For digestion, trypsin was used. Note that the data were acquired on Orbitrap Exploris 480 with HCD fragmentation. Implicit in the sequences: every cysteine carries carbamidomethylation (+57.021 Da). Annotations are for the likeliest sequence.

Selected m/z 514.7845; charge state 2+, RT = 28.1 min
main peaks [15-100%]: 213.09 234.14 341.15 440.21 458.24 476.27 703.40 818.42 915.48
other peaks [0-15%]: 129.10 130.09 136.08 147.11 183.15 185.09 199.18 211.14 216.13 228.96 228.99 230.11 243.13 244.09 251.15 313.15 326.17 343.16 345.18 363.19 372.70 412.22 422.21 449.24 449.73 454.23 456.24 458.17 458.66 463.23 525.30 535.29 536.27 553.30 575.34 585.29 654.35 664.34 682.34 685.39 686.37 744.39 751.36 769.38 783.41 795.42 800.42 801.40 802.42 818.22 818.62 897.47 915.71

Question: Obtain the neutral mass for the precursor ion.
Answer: First m/z − 1.00728, then × 2: 1027.554 Da.

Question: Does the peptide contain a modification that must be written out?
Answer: Yes, the peptide carries cyclisation to pyroglutamate on the N-terminus.

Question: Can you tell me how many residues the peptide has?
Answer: A total of 9 residues.

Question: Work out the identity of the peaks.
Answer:
y2: 234.14
y6: 703.40
y4: 476.27
b2: 213.09
y1-H2O: 129.10
b5: 553.30
y1: 147.11
a2: 185.09
b6: 682.34
y6-NH3: 686.37
y2-H2O: 216.13
y1-NH3: 130.09
a5: 525.30
y6-H2O: 685.39
a6: 654.35
b3: 326.17
b5-NH3: 536.27
b5-H2O: 535.29
b7: 795.42

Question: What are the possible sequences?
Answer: (-17.03)-QTLLNELSK (fairly confident, 90%); else (-17.03)-QTLNLELSK (doubtful, 10%)

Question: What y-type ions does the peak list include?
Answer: y1, y2, y4 and y6.

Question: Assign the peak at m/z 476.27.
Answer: The peak at m/z 476.27 comes from y4, that is, the last 4 residues (ELSK), charge 1+.

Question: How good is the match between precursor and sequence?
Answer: The m/z calculates to 514.7848, so the error is -0.5 ppm.